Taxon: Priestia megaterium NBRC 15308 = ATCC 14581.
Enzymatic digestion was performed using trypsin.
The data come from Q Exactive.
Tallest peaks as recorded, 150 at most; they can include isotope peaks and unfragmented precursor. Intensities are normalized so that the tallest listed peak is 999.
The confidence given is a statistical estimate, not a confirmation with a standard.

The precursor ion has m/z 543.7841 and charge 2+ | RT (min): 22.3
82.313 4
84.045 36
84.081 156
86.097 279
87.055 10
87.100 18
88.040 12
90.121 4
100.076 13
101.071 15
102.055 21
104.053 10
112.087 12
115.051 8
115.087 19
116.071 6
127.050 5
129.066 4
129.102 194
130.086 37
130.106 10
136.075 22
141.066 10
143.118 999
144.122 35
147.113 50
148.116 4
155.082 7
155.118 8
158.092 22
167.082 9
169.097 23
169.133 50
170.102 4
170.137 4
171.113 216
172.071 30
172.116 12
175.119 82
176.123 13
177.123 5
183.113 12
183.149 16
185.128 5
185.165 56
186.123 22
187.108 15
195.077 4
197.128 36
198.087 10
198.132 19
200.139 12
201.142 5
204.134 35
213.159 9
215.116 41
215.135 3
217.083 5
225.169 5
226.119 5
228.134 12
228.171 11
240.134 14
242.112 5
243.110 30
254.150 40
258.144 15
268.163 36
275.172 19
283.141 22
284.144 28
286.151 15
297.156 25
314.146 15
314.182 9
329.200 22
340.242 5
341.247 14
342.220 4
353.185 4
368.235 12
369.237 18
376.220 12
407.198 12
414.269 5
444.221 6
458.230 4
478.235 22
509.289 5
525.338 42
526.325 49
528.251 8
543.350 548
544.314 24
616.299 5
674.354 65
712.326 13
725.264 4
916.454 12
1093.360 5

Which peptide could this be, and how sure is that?
AVGGGAPVAMEK (secure)

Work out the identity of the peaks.
84.045 Imm-E-H2O; 84.081 Imm-K-NH3; 87.055 internal GG-CO; 101.071 internal GA-CO; 102.055 Imm-E; 104.053 Imm-M; 115.051 internal GG; 129.066 internal GA; 129.102 y1-H2O; 130.086 y1-NH3; 130.106 y1-H2O isotope; 143.118 a2; 144.122 a2 isotope; 147.113 y1; 148.116 y1 isotope; 169.097 internal AP; 169.133 internal PV-CO; 170.102 internal AP isotope; 170.137 internal PV-CO isotope; 171.113 b2; 172.071 internal GGG; 172.116 b2 isotope; 197.128 internal PV; 200.139 a3; 226.119 internal GAP; 228.134 b3; 243.110 internal GGGA; 258.144 y2-H2O; 268.163 internal APV; 283.141 internal GGAP; 407.198 y3; 478.235 y4; 528.251 internal PVAME; 674.354 y6; 916.454 y10